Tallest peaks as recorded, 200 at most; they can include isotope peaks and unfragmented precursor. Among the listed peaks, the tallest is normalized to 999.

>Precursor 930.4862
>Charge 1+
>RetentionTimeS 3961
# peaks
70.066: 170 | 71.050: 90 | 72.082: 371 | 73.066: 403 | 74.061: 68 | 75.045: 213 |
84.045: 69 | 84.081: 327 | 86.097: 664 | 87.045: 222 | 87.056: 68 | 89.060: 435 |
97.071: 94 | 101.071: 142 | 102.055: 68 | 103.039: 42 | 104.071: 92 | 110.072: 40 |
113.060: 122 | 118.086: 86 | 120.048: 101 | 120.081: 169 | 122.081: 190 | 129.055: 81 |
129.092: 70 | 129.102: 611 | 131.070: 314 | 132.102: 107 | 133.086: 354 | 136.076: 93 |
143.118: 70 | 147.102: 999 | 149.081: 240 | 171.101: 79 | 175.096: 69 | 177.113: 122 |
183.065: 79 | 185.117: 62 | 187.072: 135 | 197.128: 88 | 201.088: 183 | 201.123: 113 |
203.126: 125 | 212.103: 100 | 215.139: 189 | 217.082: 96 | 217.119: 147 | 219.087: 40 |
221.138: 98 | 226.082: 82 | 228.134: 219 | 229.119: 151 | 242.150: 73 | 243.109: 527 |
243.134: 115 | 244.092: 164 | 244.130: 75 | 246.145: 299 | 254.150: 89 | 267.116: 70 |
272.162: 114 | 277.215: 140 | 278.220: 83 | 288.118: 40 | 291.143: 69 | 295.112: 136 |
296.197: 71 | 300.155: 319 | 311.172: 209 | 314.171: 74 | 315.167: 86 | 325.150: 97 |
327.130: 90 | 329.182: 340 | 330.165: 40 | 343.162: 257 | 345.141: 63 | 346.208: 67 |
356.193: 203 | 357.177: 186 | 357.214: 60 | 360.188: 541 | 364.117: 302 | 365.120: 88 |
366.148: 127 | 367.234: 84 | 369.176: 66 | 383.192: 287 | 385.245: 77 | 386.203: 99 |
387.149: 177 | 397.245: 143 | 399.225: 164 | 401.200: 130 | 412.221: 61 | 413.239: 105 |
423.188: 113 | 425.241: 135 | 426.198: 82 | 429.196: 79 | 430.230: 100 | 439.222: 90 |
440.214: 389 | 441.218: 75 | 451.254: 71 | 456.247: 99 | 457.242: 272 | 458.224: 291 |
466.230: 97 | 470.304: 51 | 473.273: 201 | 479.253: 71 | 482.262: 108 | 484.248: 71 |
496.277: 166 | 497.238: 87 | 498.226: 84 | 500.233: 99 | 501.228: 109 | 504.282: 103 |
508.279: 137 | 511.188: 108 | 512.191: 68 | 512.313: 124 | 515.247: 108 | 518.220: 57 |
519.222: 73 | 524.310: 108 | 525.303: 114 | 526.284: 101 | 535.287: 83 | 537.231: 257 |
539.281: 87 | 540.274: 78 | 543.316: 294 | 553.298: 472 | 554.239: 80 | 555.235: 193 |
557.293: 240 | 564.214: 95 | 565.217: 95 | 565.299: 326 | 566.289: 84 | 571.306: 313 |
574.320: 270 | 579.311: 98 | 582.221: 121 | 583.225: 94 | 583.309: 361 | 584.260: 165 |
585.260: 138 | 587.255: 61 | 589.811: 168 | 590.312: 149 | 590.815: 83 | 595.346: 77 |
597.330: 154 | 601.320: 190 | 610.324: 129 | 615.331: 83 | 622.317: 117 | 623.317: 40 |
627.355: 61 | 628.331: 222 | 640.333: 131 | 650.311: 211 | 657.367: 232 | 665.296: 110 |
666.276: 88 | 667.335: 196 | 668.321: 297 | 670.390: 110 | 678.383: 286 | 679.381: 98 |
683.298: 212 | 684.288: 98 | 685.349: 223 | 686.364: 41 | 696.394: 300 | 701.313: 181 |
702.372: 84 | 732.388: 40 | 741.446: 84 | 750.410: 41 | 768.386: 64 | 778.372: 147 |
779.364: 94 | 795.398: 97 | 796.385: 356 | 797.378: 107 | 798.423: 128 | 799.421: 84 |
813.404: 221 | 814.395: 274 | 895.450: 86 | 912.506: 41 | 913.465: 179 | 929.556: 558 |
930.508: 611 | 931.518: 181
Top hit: GEGITLNQV
Certainty: secure
Alternative assignments: none close
Modified residues: none; Elemental formula: C39H67N11O15; Calculated mass: 929.4818 Da; Precursor error: -3.1 ppm; Order taken from the database: G1-E2
Explained peaks: immonium V (72.082) | immonium T (74.061) | immonium E-H2O (84.045) | immonium L/I (86.097) | immonium N (87.056) | immonium Q (101.071) | immonium E (102.055) | y1 (118.086) | b2 (187.072) | y2-H2O (228.134) | b3 (244.092) | y2 (246.145) | GIT-H2O internal (254.150) | GIT internal (272.162) | EGI internal (300.155) | a4 (329.182) | LNQ internal (356.193) | b4 (357.177) | y3 (360.188) | GITL internal (385.245) | EGIT internal (401.200) | a5 (430.230) | b5-H2O (440.214) | b5-H2O isotope (441.218) | y4-NH3 (456.247) | TLNQ internal (457.242) | b5 (458.224) | y4 (473.273) | a6 (543.316) | b6-H2O (553.298) | y5-NH3 (557.293) | b6 (571.306) | y5 (574.320) | b7-H2O (667.335) | b7-NH3 (668.321) | b7 (685.349) | b8-H2O (795.398) | b8-NH3 (796.385) | b8 (813.404) | precursor-NH3 (913.465)

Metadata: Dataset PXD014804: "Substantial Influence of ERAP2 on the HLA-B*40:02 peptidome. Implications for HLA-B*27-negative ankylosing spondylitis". The sample was prepared from Homo sapiens. Conditions of this sample: strain: HMy2.C1R transfected with HLA-B*40:02; material: B lymphoblastoid cells; extract: HLA class I-bound peptides (W6/32 immunoaffinity, acid elution). The experiment did not involve protease digestion of the sample. Precursors were fragmented using HCD; instrument: Q Exactive.